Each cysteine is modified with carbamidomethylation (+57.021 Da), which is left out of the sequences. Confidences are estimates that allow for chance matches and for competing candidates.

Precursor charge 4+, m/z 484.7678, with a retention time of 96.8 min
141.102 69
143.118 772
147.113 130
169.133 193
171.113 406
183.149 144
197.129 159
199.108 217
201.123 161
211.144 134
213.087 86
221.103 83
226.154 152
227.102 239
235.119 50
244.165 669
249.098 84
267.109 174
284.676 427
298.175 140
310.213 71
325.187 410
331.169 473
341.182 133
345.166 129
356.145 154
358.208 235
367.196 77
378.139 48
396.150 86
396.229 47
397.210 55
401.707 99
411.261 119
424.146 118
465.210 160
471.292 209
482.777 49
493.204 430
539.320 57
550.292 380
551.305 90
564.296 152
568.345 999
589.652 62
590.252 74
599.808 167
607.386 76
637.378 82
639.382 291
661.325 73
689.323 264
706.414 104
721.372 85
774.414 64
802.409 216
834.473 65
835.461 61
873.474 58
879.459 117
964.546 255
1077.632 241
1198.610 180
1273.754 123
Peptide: VAPEEHPVLLTE(-18.01)APLNPK
ID confidence: 45%
Runners-up: VAPEEHPVLLT(-18.01)EAPLNPK, probability 45%
The peaks do not settle the modification site.
Matched peaks, assuming the first: 568.345 is y5, 143.118 is a2, 244.165 is y2, 493.204 is int(PEEH), 284.676 is y5^2, 325.187 is int(PLN), 171.113 is b2, 639.382 is y6, 689.323 is int(PEEHPV), 964.546 is y9, 1077.632 is y10, 227.102 is int(PE), 358.208 is y3, 199.108 is int(PE-CO), 471.292 is y4, 169.133 is int(PV-CO), 267.109 is int(EH), 197.129 is int(PV), 356.145 is int(PEE), 226.154 is y2-H2O, 183.149 is int(PL-CO), 211.144 is int(PL), 341.182 is y3-NH3, 147.113 is y1, 1273.754 is y12, 213.087 is int(TE(-18.01)), 396.150 is int(EEH), 249.098 is int(EH-H2O), 637.378 is y12^2, 367.196 is y7-NH3^2, 590.252 is int(PEEHP), 310.213 is int(PVL), 539.320 is y10^2, 397.210 is b4, 235.119 is int(HP), 482.777 is y9^2, 378.139 is int(EEH-H2O)

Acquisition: The sample was sourced from Mus musculus. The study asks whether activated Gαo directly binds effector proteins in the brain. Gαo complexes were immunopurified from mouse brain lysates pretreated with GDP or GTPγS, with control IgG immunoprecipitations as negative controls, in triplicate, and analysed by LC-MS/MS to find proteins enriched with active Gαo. Sample details: material: whole brain lysate immunoprecipitate; treatment: control IgG IP; extract: gel plug in-gel tryptic digest. Proteins were proteolysed with trypsin. The measurements used Q Exactive Plus as the mass spectrometer and HCD for fragmentation.